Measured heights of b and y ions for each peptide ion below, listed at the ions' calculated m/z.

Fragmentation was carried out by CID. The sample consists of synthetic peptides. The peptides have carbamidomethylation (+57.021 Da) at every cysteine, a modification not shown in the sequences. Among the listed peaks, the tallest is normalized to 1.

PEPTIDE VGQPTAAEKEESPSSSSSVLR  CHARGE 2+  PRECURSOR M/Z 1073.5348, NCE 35
-----
474.303 / 0.02 = y4
554.293 / 0.04 = b6
561.336 / 0.02 = y5
625.330 / 0.05 = b7
648.367 / 0.05 = y6
696.852 / 0.03 = y13^2
735.400 / 0.05 = y7
754.373 / 0.09 = b8
761.373 / 0.03 = y14^2
796.892 / 0.03 = y15^2
822.432 / 0.03 = y8
832.410 / 0.03 = y16^2
882.468 / 0.05 = b9
919.484 / 0.60 = y9
929.937 / 0.01 = b19^2
931.461 / 1.00 = y18^2
986.479 / 0.22 = b20^2
995.490 / 0.03 = y19^2
1006.516 / 0.60 = y10
1011.511 / 0.17 = b10
1024.000 / 0.17 = y20^2
1135.559 / 0.31 = y11
1140.553 / 0.20 = b11
1227.585 / 0.19 = b12
1264.602 / 0.53 = y12
1324.638 / 0.01 = b13
1392.697 / 0.40 = y13
1411.670 / 0.01 = b14
1521.739 / 0.21 = y14
1592.776 / 0.20 = y15
1663.813 / 0.05 = y16
1764.861 / 0.03 = y17
1858.866 / 0.03 = b19
1861.914 / 0.08 = y18
1971.951 / 0.03 = b20
-----

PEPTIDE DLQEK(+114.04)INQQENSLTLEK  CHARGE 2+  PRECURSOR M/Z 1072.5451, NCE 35
-----
357.177 / 0.03 = b3
389.239 / 0.10 = y3
467.248 / 0.07 = y8^2
486.219 / 0.11 = b4
490.287 / 0.25 = y4
595.307 / 0.06 = y10^2
603.371 / 0.09 = y5
690.403 / 0.17 = y6
708.870 / 0.04 = y12^2
728.357 / 0.13 = b5
804.446 / 0.27 = y7
829.939 / 0.19 = y13^2
841.441 / 0.27 = b6
878.429 / 0.01 = b14^2
894.460 / 0.16 = y14^2
933.489 / 0.31 = y8
934.971 / 0.13 = b15^2
955.484 / 0.10 = b7
958.490 / 0.03 = y15^2
999.492 / 0.04 = b16^2
1015.032 / 0.31 = y16^2
1061.547 / 0.15 = y9
1083.543 / 0.05 = b8
1189.606 / 0.20 = y10
1211.601 / 0.08 = b9
1303.649 / 1.00 = y11
1340.644 / 0.08 = b10
1416.733 / 0.46 = y12
1454.687 / 0.05 = b11
1541.719 / 0.04 = b12
1654.803 / 0.08 = b13
1658.871 / 0.07 = y13
1755.851 / 0.06 = b14
1787.913 / 0.03 = y14
1868.935 / 0.05 = b15
1997.977 / 0.02 = b16
-----

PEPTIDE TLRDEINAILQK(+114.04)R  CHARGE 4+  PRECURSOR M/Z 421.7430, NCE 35
-----
175.119 / 0.06 = y1
186.124 / 0.06 = b3^2
209.132 / 0.01 = y2^2
215.139 / 0.07 = b2
243.637 / 0.05 = b4^2
273.161 / 0.05 = y3^2
281.512 / 0.02 = y6^3
308.158 / 0.12 = b5^2
319.526 / 0.16 = y7^3
329.703 / 0.59 = y4^2
357.221 / 0.07 = y8^3
364.701 / 0.40 = b6^2
371.240 / 0.03 = b3
386.245 / 0.34 = y5^2
400.235 / 0.04 = y9^3
417.257 / 0.11 = y2
457.241 / 0.29 = b8^2
478.785 / 1.00 = y7^2
486.267 / 0.05 = b4
490.611 / 0.57 = y11^3
503.951 / 0.05 = b12^3
513.783 / 0.28 = b9^2
528.306 / 0.12 = y12^3
535.327 / 0.05 = y8^2
545.315 / 0.45 = y3
570.325 / 0.03 = b10^2
599.849 / 0.01 = y9^2
615.310 / 0.25 = b5
657.362 / 0.04 = y10^2
658.399 / 0.47 = y4
728.394 / 0.12 = b6
771.484 / 0.05 = y5
842.521 / 0.01 = y6
913.474 / 0.07 = b8
1026.558 / 0.01 = b9
-----

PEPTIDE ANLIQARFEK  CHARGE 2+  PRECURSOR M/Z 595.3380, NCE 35
-----
186.087 / 0.19 = b2
276.155 / 0.03 = y2
299.171 / 0.38 = b3
384.230 / 0.06 = b7^2
389.714 / 0.03 = y6^2
412.255 / 0.08 = b4
423.224 / 0.12 = y3
446.256 / 0.12 = y7^2
457.764 / 0.02 = b8^2
502.798 / 0.34 = y8^2
522.285 / 0.09 = b9^2
540.314 / 0.06 = b5
559.819 / 0.17 = y9^2
579.325 / 0.20 = y4
611.351 / 0.02 = b6
650.362 / 0.38 = y5
767.452 / 0.14 = b7
778.421 / 1.00 = y6
891.505 / 0.49 = y7
914.521 / 0.12 = b8
1004.589 / 0.10 = y8
1043.563 / 0.48 = b9
-----